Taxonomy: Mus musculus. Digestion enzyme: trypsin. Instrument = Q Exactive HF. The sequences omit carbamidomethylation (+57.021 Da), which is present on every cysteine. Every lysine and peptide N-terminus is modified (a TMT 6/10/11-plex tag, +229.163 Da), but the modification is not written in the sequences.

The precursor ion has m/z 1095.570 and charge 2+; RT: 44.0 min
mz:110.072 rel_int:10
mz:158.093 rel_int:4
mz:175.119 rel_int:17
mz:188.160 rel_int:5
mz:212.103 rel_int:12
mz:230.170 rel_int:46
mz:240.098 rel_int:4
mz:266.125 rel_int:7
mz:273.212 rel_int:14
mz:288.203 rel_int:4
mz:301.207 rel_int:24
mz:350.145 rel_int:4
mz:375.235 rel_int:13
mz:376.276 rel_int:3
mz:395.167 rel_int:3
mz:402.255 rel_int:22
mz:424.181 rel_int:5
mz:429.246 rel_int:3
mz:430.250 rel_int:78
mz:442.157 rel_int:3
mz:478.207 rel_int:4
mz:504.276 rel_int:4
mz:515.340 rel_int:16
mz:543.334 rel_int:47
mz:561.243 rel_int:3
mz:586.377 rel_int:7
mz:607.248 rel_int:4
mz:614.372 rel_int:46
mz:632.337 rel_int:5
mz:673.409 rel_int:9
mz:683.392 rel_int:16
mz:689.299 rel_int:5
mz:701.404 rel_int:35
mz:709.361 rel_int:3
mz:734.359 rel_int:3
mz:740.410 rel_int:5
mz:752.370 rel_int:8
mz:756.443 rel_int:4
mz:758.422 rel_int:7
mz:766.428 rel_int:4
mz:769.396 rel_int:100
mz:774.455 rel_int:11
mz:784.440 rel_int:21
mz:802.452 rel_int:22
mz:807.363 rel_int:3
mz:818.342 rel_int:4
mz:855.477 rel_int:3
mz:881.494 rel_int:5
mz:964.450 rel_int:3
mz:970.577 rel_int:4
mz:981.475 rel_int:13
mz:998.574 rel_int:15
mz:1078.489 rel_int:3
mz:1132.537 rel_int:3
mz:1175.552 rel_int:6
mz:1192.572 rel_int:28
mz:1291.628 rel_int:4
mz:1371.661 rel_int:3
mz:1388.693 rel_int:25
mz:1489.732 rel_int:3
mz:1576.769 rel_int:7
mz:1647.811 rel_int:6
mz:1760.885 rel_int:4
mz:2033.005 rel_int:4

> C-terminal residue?
Arginine [R].

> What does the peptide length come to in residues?
It has 18 residues.

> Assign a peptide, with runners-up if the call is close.
- AELASTPVPNPDHQESLR	high

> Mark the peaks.
imm H (110.072), y1-NH3 (158.093), y1 (175.119), internal PN (212.103), cleaved tag (230.170), internal HQ (266.125), a1 (273.212), y2 (288.203), b1 (301.207), internal PDH (350.145), y3 (375.235), internal HQE (395.167), a2 (402.255), internal PNPD (424.181), b2 (430.250), internal PDHQ (478.207), y4 (504.276), a3 (515.340), b3 (543.334), internal PNPDH (561.243), a4 (586.377), internal PDHQE (607.248), b4 (614.372), y5 (632.337), a5 (673.409), b5-H2O (683.392), internal PNPDHQ (689.299), b5 (701.404), y6-NH3 (752.370), y6 (769.396), a6 (774.455), b6-H2O (784.440), b6 (802.452), b7-H2O (881.494), y8-NH3 (964.450), a8 (970.577), y8 (981.475), b8 (998.574), y9-NH3 (1078.489), y10-NH3 (1175.552), y10 (1192.572), y12-NH3 (1371.661), y12 (1388.693), y13 (1489.732), y14 (1576.769), y15 (1647.811), y16 (1760.885)

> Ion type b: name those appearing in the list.
b1, b2, b3, b4, b5, b6 and b8.